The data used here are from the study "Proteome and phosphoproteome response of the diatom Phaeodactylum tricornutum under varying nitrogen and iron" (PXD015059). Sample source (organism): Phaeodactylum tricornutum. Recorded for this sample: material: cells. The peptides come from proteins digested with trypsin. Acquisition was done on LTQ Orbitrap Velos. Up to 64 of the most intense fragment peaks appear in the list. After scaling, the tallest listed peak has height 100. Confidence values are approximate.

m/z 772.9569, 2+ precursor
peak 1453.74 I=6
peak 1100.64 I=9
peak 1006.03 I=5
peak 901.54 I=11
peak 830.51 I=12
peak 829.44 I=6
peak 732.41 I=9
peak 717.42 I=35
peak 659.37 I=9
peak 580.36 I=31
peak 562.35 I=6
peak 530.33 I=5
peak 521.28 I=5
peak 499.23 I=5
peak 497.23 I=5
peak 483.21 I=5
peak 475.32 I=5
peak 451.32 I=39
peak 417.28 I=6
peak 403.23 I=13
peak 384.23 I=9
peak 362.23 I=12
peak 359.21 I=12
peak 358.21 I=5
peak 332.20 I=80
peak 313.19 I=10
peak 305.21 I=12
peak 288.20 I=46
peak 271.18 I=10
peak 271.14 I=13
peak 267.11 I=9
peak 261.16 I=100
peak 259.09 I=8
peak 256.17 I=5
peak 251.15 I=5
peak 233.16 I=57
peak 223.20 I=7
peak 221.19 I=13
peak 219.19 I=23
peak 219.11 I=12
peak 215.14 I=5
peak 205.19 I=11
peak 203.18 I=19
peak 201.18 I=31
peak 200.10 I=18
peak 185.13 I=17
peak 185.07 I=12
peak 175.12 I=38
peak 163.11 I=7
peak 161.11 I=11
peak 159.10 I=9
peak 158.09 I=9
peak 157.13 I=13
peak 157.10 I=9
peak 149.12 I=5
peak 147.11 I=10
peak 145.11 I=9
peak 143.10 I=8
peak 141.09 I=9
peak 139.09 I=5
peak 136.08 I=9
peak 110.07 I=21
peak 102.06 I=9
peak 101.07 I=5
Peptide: IFAIAQALHEK[iTRAQ8plex]
Match confidence: 99%
Calculated monoisotopic mass: 1543.9029 Da; Error: -2.4 ppm; Bond coverage: 8 of 10; From protein: Carbamoyl phosphate synthase arginine-specific large chain (PHATRDRAFT_24195, B7GEG8); Residues: 801-811; Taxon: Phaeodactylum tricornutum; Precursor neutral mass: 1543.899 Da; Order taken from the database: I1-F2, A5-Q6
Labelled peaks: y1 +K[iTRAQ8plex] at 451.32, y2 +E at 580.36, y3 +H at 717.42, y4 +L at 830.51, y5 +A at 901.54, y7 +AQ at 1100.64, b2 +IF at 261.16, b3 +A at 332.20, y2-H2O at 562.35, a2 at 233.16, int(AI-CO) at 157.13, int(AI) at 185.13, int(AQ) at 200.10, int(FA) at 219.11, int(LH) at 251.15, int(AIA) at 256.17, int(HE) at 267.11, int(AQA) at 271.14, int(IAQ) at 313.19, int(AIAQ) at 384.23, int(FAIA) at 403.23, imm. Q at 101.07, imm. E at 102.06, imm. H at 110.07